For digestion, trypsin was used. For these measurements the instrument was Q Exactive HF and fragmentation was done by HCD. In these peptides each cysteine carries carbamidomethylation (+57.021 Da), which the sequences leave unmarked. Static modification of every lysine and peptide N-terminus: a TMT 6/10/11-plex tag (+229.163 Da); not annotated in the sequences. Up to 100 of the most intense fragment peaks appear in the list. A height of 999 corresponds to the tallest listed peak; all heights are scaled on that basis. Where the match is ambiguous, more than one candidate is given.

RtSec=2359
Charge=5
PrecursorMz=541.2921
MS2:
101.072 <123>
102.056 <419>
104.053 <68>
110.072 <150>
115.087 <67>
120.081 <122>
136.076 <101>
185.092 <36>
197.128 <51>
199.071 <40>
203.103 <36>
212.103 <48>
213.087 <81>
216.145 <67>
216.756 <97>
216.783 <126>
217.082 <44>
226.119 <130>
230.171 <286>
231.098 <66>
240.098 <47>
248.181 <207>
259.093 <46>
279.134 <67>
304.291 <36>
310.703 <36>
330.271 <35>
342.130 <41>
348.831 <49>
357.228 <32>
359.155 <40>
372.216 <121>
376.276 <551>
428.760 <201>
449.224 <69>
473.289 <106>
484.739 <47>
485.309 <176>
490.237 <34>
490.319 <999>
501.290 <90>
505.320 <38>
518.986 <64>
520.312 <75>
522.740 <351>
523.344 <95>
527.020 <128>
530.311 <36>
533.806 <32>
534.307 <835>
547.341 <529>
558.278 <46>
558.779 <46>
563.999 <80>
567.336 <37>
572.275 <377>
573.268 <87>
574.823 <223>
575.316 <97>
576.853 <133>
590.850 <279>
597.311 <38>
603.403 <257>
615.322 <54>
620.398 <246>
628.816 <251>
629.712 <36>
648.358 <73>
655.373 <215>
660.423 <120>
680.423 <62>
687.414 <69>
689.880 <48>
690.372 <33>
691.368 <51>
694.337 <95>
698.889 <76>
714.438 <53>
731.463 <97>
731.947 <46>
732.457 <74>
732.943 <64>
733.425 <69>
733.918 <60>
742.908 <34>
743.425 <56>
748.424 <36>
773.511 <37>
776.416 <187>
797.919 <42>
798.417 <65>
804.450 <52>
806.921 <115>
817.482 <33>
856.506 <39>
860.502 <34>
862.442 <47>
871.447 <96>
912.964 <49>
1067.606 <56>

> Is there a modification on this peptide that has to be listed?
No modification to report.

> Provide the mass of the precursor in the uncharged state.
Mass (neutral) 2701.424 Da, computed as (m/z − 1.00728) × 5.

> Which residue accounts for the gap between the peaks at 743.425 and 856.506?
For a gap of 113.081, the match is leucine or isoleucine (L/I), with residue mass 113.084.

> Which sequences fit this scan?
{"IREDLPNLESSEETEQINK": 0.99}

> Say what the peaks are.
y1 376.276
y2 490.319
y3 603.403
y4 731.463
y5 860.502
b4 743.425
b4 2+ 372.216
b5 856.506
b5 2+ 428.760
b7 1067.606
b7 2+ 534.307
b8 2+ 590.850
b9 2+ 655.373
b10 2+ 698.889
b12 2+ 806.921
b13 2+ 871.447
y2-NH3 473.289
y4-NH3 714.438
b10-H2O 2+ 689.880
b10-NH3 2+ 690.372
b12-H2O 2+ 797.919
b12-NH3 2+ 798.417
b13-H2O 2+ 862.442
b14-H2O 2+ 912.964
int TEQ 359.155
Imm-Q 101.072
Imm-E 102.056
intact tag 230.171

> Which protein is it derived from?
Vacuolar protein sorting-associated protein 35 (Vps35, A0A8I6AI89), residues 750 to 768.

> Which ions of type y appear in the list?
y1, y2, y3, y4 and y5.

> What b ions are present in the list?
b4, b5, b7, b8, b9, b10, b12 and b13.